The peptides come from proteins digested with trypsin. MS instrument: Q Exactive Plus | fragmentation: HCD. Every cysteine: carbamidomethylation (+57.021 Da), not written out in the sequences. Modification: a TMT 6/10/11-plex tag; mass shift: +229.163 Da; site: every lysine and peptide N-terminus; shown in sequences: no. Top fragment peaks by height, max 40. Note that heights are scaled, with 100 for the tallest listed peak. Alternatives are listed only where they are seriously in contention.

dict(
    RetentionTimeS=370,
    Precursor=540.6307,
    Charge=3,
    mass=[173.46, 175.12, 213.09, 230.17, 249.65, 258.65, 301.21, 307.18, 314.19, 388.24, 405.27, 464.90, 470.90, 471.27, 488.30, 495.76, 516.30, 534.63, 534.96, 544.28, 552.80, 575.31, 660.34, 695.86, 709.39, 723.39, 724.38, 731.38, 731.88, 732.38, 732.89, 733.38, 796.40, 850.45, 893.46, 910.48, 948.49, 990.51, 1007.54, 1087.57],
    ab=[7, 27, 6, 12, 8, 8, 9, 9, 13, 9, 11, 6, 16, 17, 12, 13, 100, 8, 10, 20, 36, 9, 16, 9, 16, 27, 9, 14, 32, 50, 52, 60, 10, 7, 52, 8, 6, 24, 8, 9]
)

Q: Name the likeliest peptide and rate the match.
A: ASQPPPGERPAQR
How sure: very high

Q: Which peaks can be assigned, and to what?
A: {"175.12": "y1", "471.27": "y4", "314.19": "y5²⁺", "910.48": "y8", "1007.54": "y9", "552.80": "y10²⁺", "660.34": "y12²⁺", "301.21": "b1", "388.24": "b2", "516.30": "b3", "575.31": "b9²⁺", "723.39": "b12²⁺", "796.40": "y7-NH3", "893.46": "y8-NH3", "990.51": "y9-NH3", "495.76": "y9-NH3²⁺", "1087.57": "y10-NH3", "544.28": "y10-NH3²⁺", "488.30": "a3", "534.63": "parent-H2O³⁺", "534.96": "parent-NH3³⁺", "230.17": "whole tag"}

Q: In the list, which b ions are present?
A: b1, b2, b3, b9 and b12.

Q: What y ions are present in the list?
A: y1, y4, y5, y8, y9, y10 and y12.

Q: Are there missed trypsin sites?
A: No.

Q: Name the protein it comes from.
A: Nucleoporin NIC96 (NIC96, G0S024, Chaetomium thermophilum), residues 334 to 346.